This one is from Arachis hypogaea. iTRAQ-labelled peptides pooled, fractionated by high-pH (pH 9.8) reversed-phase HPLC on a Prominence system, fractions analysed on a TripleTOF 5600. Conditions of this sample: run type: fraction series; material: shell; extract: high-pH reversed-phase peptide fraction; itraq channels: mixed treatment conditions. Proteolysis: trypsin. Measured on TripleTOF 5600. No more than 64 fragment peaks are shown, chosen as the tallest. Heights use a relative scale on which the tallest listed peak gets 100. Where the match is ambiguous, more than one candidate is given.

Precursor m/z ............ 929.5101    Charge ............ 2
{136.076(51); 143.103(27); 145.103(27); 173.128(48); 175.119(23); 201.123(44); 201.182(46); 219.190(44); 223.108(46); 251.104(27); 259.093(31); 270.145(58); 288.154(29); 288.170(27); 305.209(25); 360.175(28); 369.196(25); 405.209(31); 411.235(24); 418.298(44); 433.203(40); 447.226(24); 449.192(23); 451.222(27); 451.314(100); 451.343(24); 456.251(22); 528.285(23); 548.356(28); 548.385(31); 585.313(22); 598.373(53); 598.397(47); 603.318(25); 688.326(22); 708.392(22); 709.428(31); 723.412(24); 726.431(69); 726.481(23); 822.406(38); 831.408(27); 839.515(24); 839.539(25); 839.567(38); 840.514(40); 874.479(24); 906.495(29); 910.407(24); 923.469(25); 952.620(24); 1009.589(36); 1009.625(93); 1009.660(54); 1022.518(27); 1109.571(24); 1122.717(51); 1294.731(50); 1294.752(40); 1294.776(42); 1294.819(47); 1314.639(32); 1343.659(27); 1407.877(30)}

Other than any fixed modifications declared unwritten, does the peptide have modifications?
Yes, as follows: an iTRAQ 8-plex tag on K14.

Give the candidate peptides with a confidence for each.
* TVSYLGDLGLLQFK(+304.21) - 99%

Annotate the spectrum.
y1: 451.314
y6: 1009.625
y3: 726.431
b3-H2O: 270.145
y7: 1122.717
immonium Y: 136.076
a2: 173.128
y2: 598.397
b2: 201.123
y9: 1294.776
b4-H2O: 433.203
y3-NH3: 709.428
y10: 1407.877
b3: 288.154
b4: 451.222
b8-H2O: 831.408
tag ion: 305.209
y4: 839.539
b6-H2O: 603.318
y5: 952.620

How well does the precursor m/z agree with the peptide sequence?
The calculated m/z comes out at 929.5350, for an error of -26.8 ppm.

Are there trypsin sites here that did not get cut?
Missed sites: 0.

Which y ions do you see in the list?
y1, y2, y3, y4, y5, y6, y7, y9 and y10.